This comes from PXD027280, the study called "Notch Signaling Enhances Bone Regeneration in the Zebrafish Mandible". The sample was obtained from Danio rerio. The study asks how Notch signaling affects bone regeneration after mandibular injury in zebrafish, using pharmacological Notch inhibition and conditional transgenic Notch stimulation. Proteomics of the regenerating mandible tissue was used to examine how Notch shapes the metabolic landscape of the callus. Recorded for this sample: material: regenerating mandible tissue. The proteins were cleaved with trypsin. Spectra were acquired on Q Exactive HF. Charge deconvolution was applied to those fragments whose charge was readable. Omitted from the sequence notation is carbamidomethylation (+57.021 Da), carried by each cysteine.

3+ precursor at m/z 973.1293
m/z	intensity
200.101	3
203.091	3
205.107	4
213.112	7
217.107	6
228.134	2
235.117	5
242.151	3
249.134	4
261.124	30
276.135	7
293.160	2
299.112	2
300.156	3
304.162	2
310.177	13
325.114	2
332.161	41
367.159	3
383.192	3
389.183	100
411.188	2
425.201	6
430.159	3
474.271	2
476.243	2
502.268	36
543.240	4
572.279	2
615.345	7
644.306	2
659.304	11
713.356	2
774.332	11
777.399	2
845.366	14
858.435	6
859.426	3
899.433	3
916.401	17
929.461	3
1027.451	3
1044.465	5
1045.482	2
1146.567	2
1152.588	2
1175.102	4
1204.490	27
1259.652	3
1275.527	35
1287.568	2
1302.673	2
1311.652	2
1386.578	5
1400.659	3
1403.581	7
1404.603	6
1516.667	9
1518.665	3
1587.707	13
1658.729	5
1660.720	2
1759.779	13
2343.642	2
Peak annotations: 310.177 [y2+] | 425.201 [y3+] | 572.279 [y4+] | 659.304 [y5+] | 774.332 [y6+] | 845.366 [y7+] | 916.401 [y8+] | 1044.465 [y9+] | 1204.490 [y10+] | 1275.527 [y11+] | 1403.581 [y12+] | 1516.667 [y13+] | 1587.707 [y14+] | 1658.729 [y15+] | 1759.779 [y16+] | 859.426 [b8+] | 1045.482 [b10+] | 1027.451 [y9-NH3+] | 1386.578 [y12-NH3+] | 713.356 [b7-NH3+] | 242.151 [internal AGI] | 276.135 [internal FAG] | 300.156 [internal ADI] | 430.159 [internal NEAD]
Candidate sequences:
1) [+43.0058]-AFAGILNEADITAALQACQAADSFDYK - low, 40%